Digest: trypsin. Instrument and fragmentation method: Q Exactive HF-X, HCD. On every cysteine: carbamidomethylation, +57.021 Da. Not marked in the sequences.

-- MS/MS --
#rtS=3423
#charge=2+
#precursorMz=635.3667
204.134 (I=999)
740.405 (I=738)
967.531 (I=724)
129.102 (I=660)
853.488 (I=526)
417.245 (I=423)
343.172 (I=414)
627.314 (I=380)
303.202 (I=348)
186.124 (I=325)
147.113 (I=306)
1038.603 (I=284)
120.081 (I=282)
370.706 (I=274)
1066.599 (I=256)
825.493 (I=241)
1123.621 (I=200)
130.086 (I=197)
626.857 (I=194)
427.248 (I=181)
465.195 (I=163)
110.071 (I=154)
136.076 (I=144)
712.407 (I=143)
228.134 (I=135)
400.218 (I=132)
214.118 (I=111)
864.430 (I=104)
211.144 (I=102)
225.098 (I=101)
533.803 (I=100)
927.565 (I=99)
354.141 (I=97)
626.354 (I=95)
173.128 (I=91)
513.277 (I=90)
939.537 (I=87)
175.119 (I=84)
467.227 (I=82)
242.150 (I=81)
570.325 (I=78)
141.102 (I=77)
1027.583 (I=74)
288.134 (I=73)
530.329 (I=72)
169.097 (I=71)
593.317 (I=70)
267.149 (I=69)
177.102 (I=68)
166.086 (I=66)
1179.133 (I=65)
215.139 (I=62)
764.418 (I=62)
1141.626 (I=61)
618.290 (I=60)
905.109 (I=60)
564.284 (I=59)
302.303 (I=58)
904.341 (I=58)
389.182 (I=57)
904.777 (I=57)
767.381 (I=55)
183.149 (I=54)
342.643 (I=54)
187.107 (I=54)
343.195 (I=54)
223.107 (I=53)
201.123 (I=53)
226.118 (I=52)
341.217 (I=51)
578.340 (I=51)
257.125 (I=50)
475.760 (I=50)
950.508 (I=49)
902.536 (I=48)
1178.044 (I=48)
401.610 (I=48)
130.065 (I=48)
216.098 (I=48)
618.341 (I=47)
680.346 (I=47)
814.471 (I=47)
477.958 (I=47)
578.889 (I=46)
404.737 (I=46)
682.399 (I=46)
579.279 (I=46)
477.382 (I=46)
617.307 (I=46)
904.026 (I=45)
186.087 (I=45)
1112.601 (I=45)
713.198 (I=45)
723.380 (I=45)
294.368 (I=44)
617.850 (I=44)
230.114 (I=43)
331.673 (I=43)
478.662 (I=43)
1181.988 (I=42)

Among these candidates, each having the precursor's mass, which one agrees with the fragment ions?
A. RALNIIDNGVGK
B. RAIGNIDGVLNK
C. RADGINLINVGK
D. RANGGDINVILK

RADGINLINVGK, choice C. How many b and y ions match? 8 for A, 5 for B, 17 for C and 2 for D.

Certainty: high
Ions assigned: y2 at 204.134, b7 at 740.405, b9 at 967.531, y1-H2O at 129.102, b8 at 853.488, y4 at 417.245, b3 at 343.172, b6 at 627.314, y3 at 303.202, y2-H2O at 186.124, y1 at 147.113, a10 at 1038.603, b7++ at 370.706, b10 at 1066.599, a8 at 825.493, b11 at 1123.621, y1-NH3 at 130.086, precursor-NH3++ at 626.857, b8++ at 427.248, a7 at 712.407, internal IN at 228.134, y4-NH3 at 400.218, internal NV at 214.118, b10++ at 533.803, y9 at 927.565, b5 at 513.277, a9 at 939.537, y5 at 530.329, y2-NH3 at 187.107, internal INL at 341.217, b9-NH3++ at 475.760, b9-NH3 at 950.508, b7-NH3 at 723.380